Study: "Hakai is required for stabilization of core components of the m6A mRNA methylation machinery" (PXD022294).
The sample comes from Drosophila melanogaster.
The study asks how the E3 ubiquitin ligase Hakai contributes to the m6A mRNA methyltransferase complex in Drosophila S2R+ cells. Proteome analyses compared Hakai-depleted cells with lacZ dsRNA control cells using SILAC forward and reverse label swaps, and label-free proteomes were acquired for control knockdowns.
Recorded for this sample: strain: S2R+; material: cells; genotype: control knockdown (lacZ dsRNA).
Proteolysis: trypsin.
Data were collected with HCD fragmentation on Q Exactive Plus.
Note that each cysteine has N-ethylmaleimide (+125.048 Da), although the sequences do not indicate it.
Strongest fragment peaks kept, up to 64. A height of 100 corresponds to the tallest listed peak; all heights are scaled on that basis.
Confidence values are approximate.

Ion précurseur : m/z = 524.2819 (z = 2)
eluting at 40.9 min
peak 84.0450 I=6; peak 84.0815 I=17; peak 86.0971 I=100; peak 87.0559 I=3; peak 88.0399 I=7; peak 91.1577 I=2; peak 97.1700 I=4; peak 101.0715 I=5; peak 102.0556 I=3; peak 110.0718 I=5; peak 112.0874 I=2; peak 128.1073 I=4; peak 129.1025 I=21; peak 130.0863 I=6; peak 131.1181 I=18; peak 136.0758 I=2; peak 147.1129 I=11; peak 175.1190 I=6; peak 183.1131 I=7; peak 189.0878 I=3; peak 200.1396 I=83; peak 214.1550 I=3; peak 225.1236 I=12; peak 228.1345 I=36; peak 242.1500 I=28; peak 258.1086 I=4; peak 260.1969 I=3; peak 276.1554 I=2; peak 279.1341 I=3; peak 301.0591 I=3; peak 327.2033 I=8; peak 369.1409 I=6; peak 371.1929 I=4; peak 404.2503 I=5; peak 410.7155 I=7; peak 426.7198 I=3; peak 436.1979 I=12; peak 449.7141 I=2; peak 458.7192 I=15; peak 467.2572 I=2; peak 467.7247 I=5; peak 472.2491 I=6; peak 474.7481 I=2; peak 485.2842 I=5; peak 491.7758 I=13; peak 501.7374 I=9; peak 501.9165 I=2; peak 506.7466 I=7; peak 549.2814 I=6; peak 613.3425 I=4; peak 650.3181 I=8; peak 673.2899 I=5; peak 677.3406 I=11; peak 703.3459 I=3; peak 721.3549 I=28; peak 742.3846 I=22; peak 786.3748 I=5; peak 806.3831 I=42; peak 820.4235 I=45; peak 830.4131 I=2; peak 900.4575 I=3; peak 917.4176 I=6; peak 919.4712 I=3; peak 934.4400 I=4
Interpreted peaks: 86.0971 -> L/I immonium, 200.1396 -> a2, 820.4235 -> y7, 228.1345 -> b2, 721.3549 -> y6, 129.1025 -> y1-H2O, 84.0815 -> K-NH3 immonium, 147.1129 -> y1, 327.2033 -> b3, 650.3181 -> y5, 410.7155 -> y7^2, 88.0399 -> D immonium, 130.0863 -> y1-NH3, 84.0450 -> E-H2O immonium, 404.2503 -> y3, 102.0556 -> E immonium, 87.0559 -> a1, 703.3459 -> y6-H2O, 467.2572 -> y8^2, 276.1554 -> y2
Rank 1: NIVAMDKEK
Assignment confidence: high, 90%
Mods: none
Formula: C44H78N12O15S
Theoretical neutral mass: 1046.5430 Da
Precursor error: +5.9 ppm
Explained intensity: 56%
Cleavages seen: 7 of 8
Observed mass: 1046.549 Da
Likely also present: IQEQLNM[+15.9949]R/2 at m/z 524.27, with 175.1190 -> y1, 242.1500 -> b2, 371.1929 -> b3, 436.1979 -> y3, 549.2814 -> y4, 677.3406 -> y5, 806.3831 -> y6, 934.4400 -> y7